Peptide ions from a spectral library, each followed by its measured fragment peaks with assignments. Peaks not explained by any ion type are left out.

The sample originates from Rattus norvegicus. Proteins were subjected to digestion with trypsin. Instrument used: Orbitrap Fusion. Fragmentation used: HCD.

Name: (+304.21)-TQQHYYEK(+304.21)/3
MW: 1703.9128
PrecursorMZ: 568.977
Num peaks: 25
136.076 250 Y immonium
273.134 119 internal HY-CO
301.129 94 internal HY
305.214 118 intact tag
378.267 22 a(1)
391.217 55 b(4)-H2O^2
391.708 46 b(4)-NH3^2
400.222 207 b(4)^2
406.262 284 b(1)
451.320 384 y(1)
481.754 64 b(5)^2
506.326 59 a(2)
516.310 90 b(2)-H2O
534.321 409 b(2)
562.352 79 y(2)-H2O
580.362 255 y(2)
634.384 197 a(3)
644.368 36 b(3)-H2O
645.353 28 b(3)-NH3
662.379 999 b(3)
743.426 294 y(3)
771.442 51 a(4)
799.438 70 b(4)
906.489 139 y(4)
1043.547 22 y(5)
Confidence: 99%

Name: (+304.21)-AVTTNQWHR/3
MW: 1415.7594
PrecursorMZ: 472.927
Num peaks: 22
158.092 108 y(1)-NH3
159.092 139 W immonium
175.119 578 y(1)
294.167 59 y(2)-H2O
295.151 74 y(2)-NH3
305.214 288 intact tag
312.177 238 y(2)
324.145 50 internal WH
348.256 218 a(1)
376.251 999 b(1)
447.324 99 a(2)
475.320 520 b(2)
498.257 179 y(3)
558.357 181 b(3)-H2O
576.367 171 b(3)
609.288 55 y(4)-NH3
626.315 89 y(4)
659.404 45 b(4)-H2O
677.415 37 b(4)
723.331 66 y(5)-NH3
740.358 108 y(5)
841.405 59 y(6)
Confidence: 99%

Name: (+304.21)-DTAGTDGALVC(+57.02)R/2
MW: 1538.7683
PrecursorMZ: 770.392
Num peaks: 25
157.109 27 y(1)-H2O
158.092 52 y(1)-NH3
175.119 229 y(1)
242.150 81 internal GAL
260.106 36 internal VC(+57.02)
305.214 90 intact tag
318.123 130 y(2)-NH3
335.149 53 y(2)
341.219 23 internal GALV
417.191 37 y(3)-NH3
420.241 219 b(1)
434.217 31 y(3)
521.288 62 b(2)
547.302 25 y(4)
592.325 43 b(3)
649.349 24 b(4)
675.360 999 y(6)
790.385 23 y(7)
865.421 64 b(6)
922.443 57 b(7)
948.454 42 y(9)
965.482 34 a(8)
993.481 107 b(8)
1019.493 49 y(10)
1120.540 289 y(11)
Confidence: 99%

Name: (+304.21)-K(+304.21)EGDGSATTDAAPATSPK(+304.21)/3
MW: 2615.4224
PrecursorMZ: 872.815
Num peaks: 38
141.102 85 internal AP-CO
169.097 101 internal AP
252.134 44 internal PAT-H2O
270.145 44 internal PAT
274.690 72 y(2)^2
305.214 107 intact tag
311.171 23 internal AAPA
433.783 26 b(2)^2
443.769 22 y(6)-H2O^2
451.320 213 y(1)
519.807 267 b(4)^2
548.373 999 y(2)
582.830 36 b(6)-H2O^2
591.834 45 b(6)^2
617.394 22 y(3)-H2O
627.354 74 b(7)^2
635.405 186 y(3)
668.871 51 b(8)-H2O^2
677.877 55 b(8)^2
719.394 39 b(9)-H2O^2
728.400 27 b(9)^2
736.452 133 y(4)
737.516 65 b(1)
776.908 67 b(10)-H2O^2
785.914 476 b(10)^2
807.490 58 y(5)
812.426 30 b(11)-H2O^2
821.432 163 b(11)^2
856.952 78 b(12)^2
866.558 33 b(2)
886.532 34 y(6)-H2O
904.542 282 y(6)
975.580 45 y(7)
1038.608 64 b(4)
1046.616 24 y(8)
1570.820 43 b(10)
1641.852 25 b(11)
1712.889 28 b(12)
Confidence: 99%

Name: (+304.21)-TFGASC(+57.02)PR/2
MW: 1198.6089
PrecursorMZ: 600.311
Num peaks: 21
120.081 124 F immonium
158.092 332 y(1)-NH3
175.119 587 y(1)
255.145 999 y(2)-NH3
272.172 745 y(2)
305.214 310 intact tag
363.166 82 internal FGAS
378.267 84 a(1)
406.262 364 b(1)
415.176 180 y(3)-NH3
432.202 136 y(3)
519.235 90 y(4)
553.330 153 b(2)
590.271 94 y(5)
610.352 326 b(3)
647.293 195 y(6)
653.393 117 a(4)
681.389 333 b(4)
750.410 129 b(5)-H2O
768.421 210 b(5)
794.362 322 y(7)
Confidence: 99%